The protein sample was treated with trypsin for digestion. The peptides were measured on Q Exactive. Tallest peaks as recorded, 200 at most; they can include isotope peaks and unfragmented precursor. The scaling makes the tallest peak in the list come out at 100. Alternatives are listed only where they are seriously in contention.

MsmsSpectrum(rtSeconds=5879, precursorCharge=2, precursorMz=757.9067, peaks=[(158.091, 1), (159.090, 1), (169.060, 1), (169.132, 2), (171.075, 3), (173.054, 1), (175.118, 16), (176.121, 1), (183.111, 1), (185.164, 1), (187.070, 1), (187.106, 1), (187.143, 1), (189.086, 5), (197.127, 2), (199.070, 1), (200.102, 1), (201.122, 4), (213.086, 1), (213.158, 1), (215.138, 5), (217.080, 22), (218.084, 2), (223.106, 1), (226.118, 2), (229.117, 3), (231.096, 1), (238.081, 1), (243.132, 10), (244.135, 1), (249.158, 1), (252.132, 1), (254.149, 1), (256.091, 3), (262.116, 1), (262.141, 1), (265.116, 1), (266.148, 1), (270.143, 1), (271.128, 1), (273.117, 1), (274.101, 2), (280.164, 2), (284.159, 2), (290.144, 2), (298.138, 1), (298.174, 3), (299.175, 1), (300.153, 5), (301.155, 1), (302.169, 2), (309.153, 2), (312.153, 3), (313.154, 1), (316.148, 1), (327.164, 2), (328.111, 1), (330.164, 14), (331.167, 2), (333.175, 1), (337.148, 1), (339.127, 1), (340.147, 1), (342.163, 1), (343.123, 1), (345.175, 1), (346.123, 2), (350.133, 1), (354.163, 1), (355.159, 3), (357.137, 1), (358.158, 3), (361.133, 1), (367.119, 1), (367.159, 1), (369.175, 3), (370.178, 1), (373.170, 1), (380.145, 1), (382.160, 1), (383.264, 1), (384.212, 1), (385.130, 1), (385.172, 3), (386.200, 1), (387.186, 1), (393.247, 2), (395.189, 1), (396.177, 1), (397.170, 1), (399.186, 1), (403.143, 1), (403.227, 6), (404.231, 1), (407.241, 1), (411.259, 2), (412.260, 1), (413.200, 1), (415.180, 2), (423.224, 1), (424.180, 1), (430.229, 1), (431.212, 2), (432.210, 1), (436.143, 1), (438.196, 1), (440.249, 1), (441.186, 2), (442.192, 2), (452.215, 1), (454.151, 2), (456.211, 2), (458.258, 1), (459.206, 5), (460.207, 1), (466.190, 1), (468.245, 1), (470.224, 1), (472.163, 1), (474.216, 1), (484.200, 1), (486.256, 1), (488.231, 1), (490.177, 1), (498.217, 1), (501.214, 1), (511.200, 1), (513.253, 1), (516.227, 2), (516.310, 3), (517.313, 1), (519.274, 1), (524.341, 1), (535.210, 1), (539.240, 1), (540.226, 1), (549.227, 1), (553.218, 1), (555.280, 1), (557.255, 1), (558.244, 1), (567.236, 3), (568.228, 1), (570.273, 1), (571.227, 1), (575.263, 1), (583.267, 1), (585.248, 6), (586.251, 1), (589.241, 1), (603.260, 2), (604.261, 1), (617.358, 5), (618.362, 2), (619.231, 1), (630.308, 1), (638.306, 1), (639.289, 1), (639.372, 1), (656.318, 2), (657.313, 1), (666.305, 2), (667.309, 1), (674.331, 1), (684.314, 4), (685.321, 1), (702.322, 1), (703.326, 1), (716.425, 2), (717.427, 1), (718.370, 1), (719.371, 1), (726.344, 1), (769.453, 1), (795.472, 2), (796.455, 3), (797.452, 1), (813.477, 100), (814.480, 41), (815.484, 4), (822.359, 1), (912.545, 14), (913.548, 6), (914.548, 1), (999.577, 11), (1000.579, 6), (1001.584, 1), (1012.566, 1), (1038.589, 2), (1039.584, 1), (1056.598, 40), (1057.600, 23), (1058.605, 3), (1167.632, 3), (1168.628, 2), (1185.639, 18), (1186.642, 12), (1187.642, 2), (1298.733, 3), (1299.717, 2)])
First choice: TDLEGSVPVTIIDR
Est. probability: 99%
Close rivals: none in contention
Modifications: none
Formula: C65H111N17O24
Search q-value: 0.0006
Measured neutral mass: 1513.799 Da
Order taken from the database: T1-D2
Peak annotations:
| m/z | ion |
|---|---|
| 175.118 | y1 |
| 290.144 | y2 |
| 403.227 | y3 |
| 516.310 | y4 |
| 617.358 | y5 |
| 716.425 | y6 |
| 813.477 | y7 |
| 407.241 | y7++ |
| 912.545 | y8 |
| 999.577 | y9 |
| 1056.598 | y10 |
| 1185.639 | y11 |
| 1298.733 | y12 |
| 217.080 | b2 |
| 330.164 | b3 |
| 459.206 | b4 |
| 516.227 | b5 |
| 603.260 | b6 |
| 702.322 | b7 |
| 158.091 | y1-NH3 |
| 273.117 | y2-NH3 |
| 386.200 | y3-NH3 |
| 795.472 | y7-H2O |
| 796.455 | y7-NH3 |
| 1038.589 | y10-H2O |
| 1167.632 | y11-H2O |
| 199.070 | b2-H2O |
| 312.153 | b3-H2O |
| 498.217 | b5-H2O |
| 585.248 | b6-H2O |
| 684.314 | b7-H2O |
| 189.086 | a2 |
| 302.169 | a3 |
| 431.212 | a4 |
| 488.231 | a5 |
| 575.263 | a6 |
| 674.331 | a7 |
| 169.060 | internal EG-H2O |
| 169.132 | internal VP-CO |
| 183.111 | internal VT-H2O |
| 187.070 | internal EG |
| 187.106 | internal SV |
| 187.143 | internal TI-CO |
| 197.127 | internal VP |
| 201.122 | internal VT |
| 215.138 | internal TI |
| 229.117 | internal DL |
| 243.132 | internal LE |
| 256.091 | internal EGS-H2O |
| 266.148 | internal SVP-H2O |
| 274.101 | internal EGS |
| 280.164 | internal PVT-H2O |
| 284.159 | internal SVP |
| 298.174 | internal PVT |
| 300.153 | internal LEG |
| 340.147 | internal DLE-H2O |
| 358.158 | internal DLE |
| 373.170 | internal EGSV |
| 387.186 | internal LEGS |
| 411.259 | internal PVTI |
| 415.180 | internal DLEG |
| 524.341 | internal PVTII |
| 176.121 | y1 iso1 |
| 218.084 | b2 iso1 |
| 244.135 | internal LE iso1 |
| 299.175 | internal PVT iso1 |
| 301.155 | internal LEG iso1 |
| 313.154 | b3-H2O iso1 |
| 331.167 | b3 iso1 |
| 404.231 | y3 iso1 |
| 412.260 | internal PVTI iso1 |
| 460.207 | b4 iso1 |
| 517.313 | y4 iso1 |
| 586.251 | b6-H2O iso1 |
| 604.261 | b6 iso1 |
| 618.362 | y5 iso1 |
| 685.321 | b7-H2O iso1 |
| 703.326 | b7 iso1 |
| 717.427 | y6 iso1 |
| 797.452 | y7-NH3 iso1 |
| 814.480 | y7 iso1 |
| 815.484 | y7 iso2 |
| 913.548 | y8 iso1 |
| 914.548 | y8 iso2 |
| 1000.579 | y9 iso1 |
| 1001.584 | y9 iso2 |
| 1039.584 | y10-H2O iso1 |
| 1057.600 | y10 iso1 |
| 1058.605 | y10 iso2 |
| 1168.628 | y11-H2O iso1 |
| 1186.642 | y11 iso1 |
| 1187.642 | y11 iso2 |